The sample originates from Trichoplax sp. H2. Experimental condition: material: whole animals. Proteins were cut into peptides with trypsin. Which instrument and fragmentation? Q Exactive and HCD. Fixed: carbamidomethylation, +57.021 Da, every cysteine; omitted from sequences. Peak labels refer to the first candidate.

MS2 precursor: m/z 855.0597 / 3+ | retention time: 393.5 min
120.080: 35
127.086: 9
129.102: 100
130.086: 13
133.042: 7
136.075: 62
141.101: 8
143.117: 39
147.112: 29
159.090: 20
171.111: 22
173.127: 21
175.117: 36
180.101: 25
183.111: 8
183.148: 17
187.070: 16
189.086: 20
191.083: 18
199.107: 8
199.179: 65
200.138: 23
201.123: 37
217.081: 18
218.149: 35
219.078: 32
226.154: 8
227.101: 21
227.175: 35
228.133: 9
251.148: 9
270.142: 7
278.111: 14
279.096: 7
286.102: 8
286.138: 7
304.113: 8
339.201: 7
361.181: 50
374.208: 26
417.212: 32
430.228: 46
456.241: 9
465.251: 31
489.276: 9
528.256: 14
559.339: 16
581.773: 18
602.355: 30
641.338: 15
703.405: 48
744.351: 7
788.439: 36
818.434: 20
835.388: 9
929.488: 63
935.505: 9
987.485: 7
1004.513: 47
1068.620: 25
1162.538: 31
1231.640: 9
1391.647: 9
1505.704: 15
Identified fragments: 133.042 immonium C(cam) | 136.075 immonium Y | 159.090 immonium W | 175.117 y1 | 199.179 a2 | 227.175 b2 | 361.181 y3 | 374.208 b3 | 489.276 y4 | 602.355 y5 | 703.405 y6 | 744.351 y12-H2O²⁺ | 818.434 y7 | 987.485 y8-NH3 | 1004.513 y8 | 1231.640 y10 | 1391.647 y11 | 1505.704 y12
Plausible peptides:
  LLM[Oxidation]AGYDDYNCNIWDTLKGER (confident)
PTMs: oxidation on M3 | Chemical formula: C111H167N29O37S2 | Precursor error: +2.1 ppm | Explained intensity: 34% | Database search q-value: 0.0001 | Source protein: G protein beta 1 subunit (TRIADDRAFT_64010, B3RZG6) | Position in protein: 285-305 | Stretches of unproven order: A4-Y9, N12-I13, G19-E20